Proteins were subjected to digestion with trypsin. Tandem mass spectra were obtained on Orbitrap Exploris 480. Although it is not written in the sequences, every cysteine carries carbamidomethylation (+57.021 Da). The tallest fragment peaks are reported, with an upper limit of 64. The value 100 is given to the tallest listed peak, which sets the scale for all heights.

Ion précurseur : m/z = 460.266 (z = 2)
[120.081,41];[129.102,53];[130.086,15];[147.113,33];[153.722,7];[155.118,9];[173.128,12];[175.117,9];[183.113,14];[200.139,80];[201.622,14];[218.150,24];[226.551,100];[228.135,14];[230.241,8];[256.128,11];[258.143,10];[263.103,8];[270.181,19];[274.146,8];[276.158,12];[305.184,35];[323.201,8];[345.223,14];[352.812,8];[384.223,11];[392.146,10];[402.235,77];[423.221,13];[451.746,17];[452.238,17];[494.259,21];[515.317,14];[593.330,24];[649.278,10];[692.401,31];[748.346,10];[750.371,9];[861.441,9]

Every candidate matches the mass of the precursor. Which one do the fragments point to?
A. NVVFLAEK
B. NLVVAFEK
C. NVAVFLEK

Choose B, NLVVAFEK.

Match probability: 0.99
Fragment assignments: a2 200.14, y1-H2O 129.10, immonium F 120.08, y1 147.11, y6 692.40, y5 593.33, y4 494.26, internal VVA 270.18, y1-NH3 130.09, b2 228.14, y3 423.22, y2 276.16, y2-H2O 258.14
Probable co-eluting peptide: VKDFEEILPSAK, charge 3, m/z 459.25; its peaks: y2 218.15, y3 305.18, y4 402.24, y5 515.32, b7 861.44